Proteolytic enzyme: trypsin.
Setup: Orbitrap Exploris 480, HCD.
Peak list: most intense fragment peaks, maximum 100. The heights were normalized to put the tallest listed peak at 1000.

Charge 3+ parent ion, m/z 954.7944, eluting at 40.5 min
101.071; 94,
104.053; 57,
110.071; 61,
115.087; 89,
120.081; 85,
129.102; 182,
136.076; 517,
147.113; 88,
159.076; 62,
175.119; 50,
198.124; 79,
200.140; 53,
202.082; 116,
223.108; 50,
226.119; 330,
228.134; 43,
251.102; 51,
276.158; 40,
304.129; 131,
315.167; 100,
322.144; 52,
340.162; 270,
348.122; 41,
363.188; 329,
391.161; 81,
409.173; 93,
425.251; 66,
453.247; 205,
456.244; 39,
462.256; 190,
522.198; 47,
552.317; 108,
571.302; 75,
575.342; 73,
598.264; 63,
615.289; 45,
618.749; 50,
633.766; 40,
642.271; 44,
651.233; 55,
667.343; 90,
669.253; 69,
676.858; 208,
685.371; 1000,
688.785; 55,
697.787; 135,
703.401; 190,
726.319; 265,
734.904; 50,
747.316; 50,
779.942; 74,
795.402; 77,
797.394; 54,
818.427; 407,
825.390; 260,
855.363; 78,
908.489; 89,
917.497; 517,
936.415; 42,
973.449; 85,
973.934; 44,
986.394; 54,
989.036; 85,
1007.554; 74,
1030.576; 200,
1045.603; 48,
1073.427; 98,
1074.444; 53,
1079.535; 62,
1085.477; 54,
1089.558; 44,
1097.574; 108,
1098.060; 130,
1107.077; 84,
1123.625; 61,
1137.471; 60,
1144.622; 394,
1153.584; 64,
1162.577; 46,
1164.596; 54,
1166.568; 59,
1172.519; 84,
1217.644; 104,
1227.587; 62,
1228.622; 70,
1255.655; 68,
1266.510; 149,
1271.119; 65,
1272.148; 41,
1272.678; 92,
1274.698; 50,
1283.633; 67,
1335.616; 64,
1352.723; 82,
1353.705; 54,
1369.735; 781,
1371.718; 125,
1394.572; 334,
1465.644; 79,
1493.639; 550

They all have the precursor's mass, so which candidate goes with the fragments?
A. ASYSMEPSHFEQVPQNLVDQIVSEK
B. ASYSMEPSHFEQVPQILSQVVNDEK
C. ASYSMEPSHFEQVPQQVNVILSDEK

A
b and y ions that find a matching peak: 29 for A, 21 for B and 23 for C.

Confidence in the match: very strong, 99%
Fragment annotation:
147.113,y(1)
276.158,y(2)
363.188,y(3)
462.256,y(4)
575.342,y(5)
703.401,y(6)
818.427,y(7)
917.497,y(8)
1030.576,y(9)
1144.622,y(10)
1272.678,y(11)
1369.735,y(12)
685.371,y(12)++
734.904,y(13)++
1097.574,y(19)++
1227.587,y(21)++
1271.119,y(22)++
159.076,b(2)
322.144,b(3)
409.173,b(4)
669.253,b(6)
1137.471,b(10)
1266.510,b(11)
633.766,b(11)++
1394.572,b(12)
697.787,b(12)++
1493.639,b(13)
747.316,b(13)++
973.449,b(17)++
129.102,y(1)-H2O
1255.655,y(11)-NH3
1352.723,y(12)-NH3
676.858,y(12)-NH3++
1153.584,y(20)-NH3++
304.129,b(3)-H2O
391.161,b(4)-H2O
522.198,b(5)-H2O
688.785,b(12)-H2O++
1465.644,a(13)
198.124,int(PQ-CO)
200.140,int(QV-CO)
223.108,int(SY-CO)
226.119,int(PQ)
228.134,int(QV)
251.102,int(SY)
340.162,int(PQN)
348.122,int(SME)
453.247,int(QVPQ)
456.244,int(LVDQ)
552.317,int(PQNLV)
598.264,int(PSHFE)
667.343,int(PQNLVD)
726.319,int(PSHFEQ)
101.071,imm. Q
104.053,imm. M
110.071,imm. H
120.081,imm. F
136.076,imm. Y